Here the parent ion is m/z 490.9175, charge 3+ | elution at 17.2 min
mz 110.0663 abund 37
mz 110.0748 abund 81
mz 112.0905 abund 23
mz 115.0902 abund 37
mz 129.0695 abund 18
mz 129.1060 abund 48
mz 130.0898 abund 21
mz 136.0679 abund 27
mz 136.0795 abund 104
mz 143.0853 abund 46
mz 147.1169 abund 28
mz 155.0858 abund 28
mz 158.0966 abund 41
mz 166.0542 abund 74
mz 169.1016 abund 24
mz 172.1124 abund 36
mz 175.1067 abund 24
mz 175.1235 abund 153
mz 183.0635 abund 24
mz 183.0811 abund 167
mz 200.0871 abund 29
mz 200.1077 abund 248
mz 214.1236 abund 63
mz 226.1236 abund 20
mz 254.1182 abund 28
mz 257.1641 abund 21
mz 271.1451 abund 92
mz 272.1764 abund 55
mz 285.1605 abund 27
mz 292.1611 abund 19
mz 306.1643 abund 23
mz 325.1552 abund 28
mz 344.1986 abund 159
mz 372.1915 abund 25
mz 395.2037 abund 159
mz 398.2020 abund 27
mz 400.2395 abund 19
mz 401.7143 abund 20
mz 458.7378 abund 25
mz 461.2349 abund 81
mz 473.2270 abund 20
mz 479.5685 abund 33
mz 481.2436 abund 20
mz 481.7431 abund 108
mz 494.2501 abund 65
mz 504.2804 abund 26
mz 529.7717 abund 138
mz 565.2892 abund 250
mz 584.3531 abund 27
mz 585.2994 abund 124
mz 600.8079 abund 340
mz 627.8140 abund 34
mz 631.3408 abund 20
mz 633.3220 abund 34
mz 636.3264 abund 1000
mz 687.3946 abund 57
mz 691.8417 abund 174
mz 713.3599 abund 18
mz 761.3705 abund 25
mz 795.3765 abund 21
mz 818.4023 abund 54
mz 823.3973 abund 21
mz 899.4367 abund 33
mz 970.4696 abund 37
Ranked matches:
1. AQAAAAANDENLRR (0.99)
Modified residues: none; Precursor mass error: -1.9 ppm; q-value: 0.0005; From protein: ATP synthase subunit b (atpF, A0ABX6EFS8); Residues: 107-120
Assignments:
mz 110.0663 abund 37 "unassigned"
mz 110.0748 abund 81 "unassigned"
mz 112.0905 abund 23 "unassigned"
mz 115.0902 abund 37 "unassigned"
mz 129.0695 abund 18 "unassigned"
mz 129.1060 abund 48 "unassigned"
mz 130.0898 abund 21 "unassigned"
mz 136.0679 abund 27 "unassigned"
mz 136.0795 abund 104 "unassigned"
mz 143.0853 abund 46 "unassigned"
mz 147.1169 abund 28 "unassigned"
mz 155.0858 abund 28 "unassigned"
mz 158.0966 abund 41 "unassigned"
mz 166.0542 abund 74 "unassigned"
mz 169.1016 abund 24 "unassigned"
mz 172.1124 abund 36 "unassigned"
mz 175.1067 abund 24 "unassigned"
mz 175.1235 abund 153 "unassigned"
mz 183.0635 abund 24 "unassigned"
mz 183.0811 abund 167 "unassigned"
mz 200.0871 abund 29 "unassigned"
mz 200.1077 abund 248 "unassigned"
mz 214.1236 abund 63 "unassigned"
mz 226.1236 abund 20 "unassigned"
mz 254.1182 abund 28 "b3-NH3+"
mz 257.1641 abund 21 "unassigned"
mz 271.1451 abund 92 "b3+"
mz 272.1764 abund 55 "unassigned"
mz 285.1605 abund 27 "unassigned"
mz 292.1611 abund 19 "unassigned"
mz 306.1643 abund 23 "unassigned"
mz 325.1552 abund 28 "b4-NH3+"
mz 344.1986 abund 159 "y5++"
mz 372.1915 abund 25 "unassigned"
mz 395.2037 abund 159 "b5-H2O+"
mz 398.2020 abund 27 "unassigned"
mz 400.2395 abund 19 "unassigned"
mz 401.7143 abund 20 "y6++"
mz 458.7378 abund 25 "y7++"
mz 461.2349 abund 81 "unassigned"
mz 473.2270 abund 20 "unassigned"
mz 479.5685 abund 33 "unassigned"
mz 481.2436 abund 20 "unassigned"
mz 481.7431 abund 108 "unassigned"
mz 494.2501 abund 65 "y8++"
mz 504.2804 abund 26 "unassigned"
mz 529.7717 abund 138 "y9++"
mz 565.2892 abund 250 "y10++"
mz 584.3531 abund 27 "unassigned"
mz 585.2994 abund 124 "unassigned"
mz 600.8079 abund 340 "y11++"
mz 627.8140 abund 34 "y12-NH3++"
mz 631.3408 abund 20 "unassigned"
mz 633.3220 abund 34 "unassigned"
mz 636.3264 abund 1000 "y12++"
mz 687.3946 abund 57 "y5+"
mz 691.8417 abund 174 "y13-NH3++"
mz 713.3599 abund 18 "unassigned"
mz 761.3705 abund 25 "unassigned"
mz 795.3765 abund 21 "unassigned"
mz 818.4023 abund 54 "unassigned"
mz 823.3973 abund 21 "unassigned"
mz 899.4367 abund 33 "y7-NH3+"
mz 970.4696 abund 37 "y8-NH3+"

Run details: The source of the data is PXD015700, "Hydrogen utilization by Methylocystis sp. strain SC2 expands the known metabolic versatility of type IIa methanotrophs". Organism of origin: Methylocystis hydrogenophila. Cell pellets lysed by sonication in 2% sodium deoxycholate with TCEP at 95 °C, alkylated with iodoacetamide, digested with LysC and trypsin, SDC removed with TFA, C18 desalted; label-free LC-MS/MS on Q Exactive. Protein digestion was performed with trypsin. These spectra were measured on Q Exactive.